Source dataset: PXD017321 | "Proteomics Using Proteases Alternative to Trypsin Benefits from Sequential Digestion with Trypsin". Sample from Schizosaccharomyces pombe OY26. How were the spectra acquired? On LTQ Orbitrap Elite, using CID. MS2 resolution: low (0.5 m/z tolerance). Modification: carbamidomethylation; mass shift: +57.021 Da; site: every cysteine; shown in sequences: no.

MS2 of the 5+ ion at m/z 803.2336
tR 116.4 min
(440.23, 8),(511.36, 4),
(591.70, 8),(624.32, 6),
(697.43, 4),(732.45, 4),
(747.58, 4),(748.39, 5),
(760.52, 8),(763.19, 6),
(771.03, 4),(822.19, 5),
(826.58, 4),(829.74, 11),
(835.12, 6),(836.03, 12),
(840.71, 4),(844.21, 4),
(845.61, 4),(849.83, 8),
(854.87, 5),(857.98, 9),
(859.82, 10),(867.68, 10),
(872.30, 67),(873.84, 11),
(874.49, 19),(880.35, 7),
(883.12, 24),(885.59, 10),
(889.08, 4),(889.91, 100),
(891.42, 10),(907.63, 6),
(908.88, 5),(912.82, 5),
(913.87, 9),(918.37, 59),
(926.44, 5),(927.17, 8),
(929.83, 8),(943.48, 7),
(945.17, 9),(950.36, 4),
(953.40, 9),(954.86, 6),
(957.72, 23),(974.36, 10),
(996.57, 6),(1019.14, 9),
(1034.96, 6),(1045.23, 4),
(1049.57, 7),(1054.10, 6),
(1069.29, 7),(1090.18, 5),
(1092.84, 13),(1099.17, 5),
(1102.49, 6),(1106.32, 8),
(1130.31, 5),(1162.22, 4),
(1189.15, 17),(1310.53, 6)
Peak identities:
m/z 440.23: b(5)-H2O
m/z 591.70: b(12)^2
m/z 760.52: y(21)^3
m/z 836.03: y(23)^3
m/z 867.68: b(17)^2
m/z 873.84: y(24)^3
m/z 918.37: b(18)^2
m/z 953.40: b(19)^2
m/z 1054.10: y(19)^2
Interpretation: DAGTIAGLNVIRIVNEPTAAAIAYGLDKTDTEKHIVVY, 90%
Elemental formula: C179H291N47O57; Calculated monoisotopic mass: 4011.1317 Da; Share of listed intensity explained: 19%; Protein: Endoplasmic reticulum chaperone BiP (bip1, P36604); Precursor neutral mass: 4011.132 Da; Stretches of unproven order: D1-R12, I13-V14, E16-P17, A20-Y38